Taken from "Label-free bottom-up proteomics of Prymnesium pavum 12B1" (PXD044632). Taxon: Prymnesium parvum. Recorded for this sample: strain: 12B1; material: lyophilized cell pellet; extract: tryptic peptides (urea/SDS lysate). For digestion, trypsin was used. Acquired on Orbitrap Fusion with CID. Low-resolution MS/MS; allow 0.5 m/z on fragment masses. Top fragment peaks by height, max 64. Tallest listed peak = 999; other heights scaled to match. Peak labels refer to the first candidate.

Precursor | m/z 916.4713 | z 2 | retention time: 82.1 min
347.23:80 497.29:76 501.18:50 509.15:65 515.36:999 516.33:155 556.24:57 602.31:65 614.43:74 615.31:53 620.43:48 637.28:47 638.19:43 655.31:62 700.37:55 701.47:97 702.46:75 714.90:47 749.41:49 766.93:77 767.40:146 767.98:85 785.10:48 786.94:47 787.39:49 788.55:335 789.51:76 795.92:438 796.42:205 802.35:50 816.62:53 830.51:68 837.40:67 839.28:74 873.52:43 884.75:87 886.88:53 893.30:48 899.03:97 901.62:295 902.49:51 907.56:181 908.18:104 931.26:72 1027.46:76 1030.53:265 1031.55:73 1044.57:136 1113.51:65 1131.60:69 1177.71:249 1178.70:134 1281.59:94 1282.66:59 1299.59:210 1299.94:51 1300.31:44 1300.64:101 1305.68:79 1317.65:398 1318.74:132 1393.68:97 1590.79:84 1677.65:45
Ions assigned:
- y3 +TVK, 347.23
- y5 +PA, 515.36
- y6 +V, 614.43
- y7 +S, 701.47
- y8 +S, 788.55
- y9 +L, 901.62
- y10 +E, 1030.53
- y11 +F, 1177.71
- y12 +Q, 1305.68
- y15 +PTS, 1590.79
- y15^2, 795.92
- b7, 655.31
- b8 +F, 802.35
- b10 +EL, 1044.57
- b11 +S, 1131.60
- b13 +SV, 1317.65
- y5-H2O, 497.29
- y15-H2O^2, 786.94
- y16-H2O^2, 830.51
- b6-H2O, 509.15
- b7-H2O, 637.28
- b10-NH3, 1027.46
- b11-H2O, 1113.51
- b13-H2O, 1299.59
- parent-H2O^2, 907.56
- y5+i, 516.33
- y8+i, 789.51
- y9+i, 902.49
- y10+i, 1031.55
- y11+i, 1178.70
- b13+i, 1318.74
Best candidate: GPSPTSQFELSSVPATVK 99%
Modifications: none; Formula: C81H130N20O28; Calculated mass: 1830.9363 Da; Source protein: Phospholipase C (AB1Y20_001613, A0AB34K890); Protein positions: 432-449; Taxon: Prymnesium parvum; Neutral mass: 1830.928 Da